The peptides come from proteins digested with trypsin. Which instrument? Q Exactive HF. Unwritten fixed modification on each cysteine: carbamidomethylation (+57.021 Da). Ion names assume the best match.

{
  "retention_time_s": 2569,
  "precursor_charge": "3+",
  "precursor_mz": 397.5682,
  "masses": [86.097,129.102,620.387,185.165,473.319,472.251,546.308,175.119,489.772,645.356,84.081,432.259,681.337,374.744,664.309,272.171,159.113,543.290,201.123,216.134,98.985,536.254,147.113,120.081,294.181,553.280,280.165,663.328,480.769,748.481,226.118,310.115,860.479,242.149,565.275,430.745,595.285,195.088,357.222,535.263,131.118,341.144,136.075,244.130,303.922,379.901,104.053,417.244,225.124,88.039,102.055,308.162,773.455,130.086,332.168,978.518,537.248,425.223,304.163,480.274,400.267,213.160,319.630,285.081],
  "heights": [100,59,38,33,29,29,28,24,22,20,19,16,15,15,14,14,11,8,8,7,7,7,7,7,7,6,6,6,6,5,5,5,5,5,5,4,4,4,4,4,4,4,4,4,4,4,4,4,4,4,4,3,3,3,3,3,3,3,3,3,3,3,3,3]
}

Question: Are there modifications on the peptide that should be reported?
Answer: No modifications to list.

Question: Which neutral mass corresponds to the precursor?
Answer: First m/z − 1.00728, then × 3: 1189.683 Da.

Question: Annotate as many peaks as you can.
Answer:
mz,ion
175.119,y1
304.163,y2
417.244,y3
978.518,y7
489.772,y7^2+
546.308,y8^2+
213.160,b2
480.769,y7-18^2+
185.165,a2
86.097,immonium L/I
102.055,immonium E
136.075,immonium Y

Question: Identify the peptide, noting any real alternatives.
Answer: VLEYRLIER
Probability correct: 0.95

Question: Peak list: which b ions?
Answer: b2.

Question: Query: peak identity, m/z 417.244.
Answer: Peak at m/z 417.244, assigned y3: the last 3 residues (IER), charge 1+.

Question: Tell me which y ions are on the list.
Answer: y1, y2, y3, y7 and y8.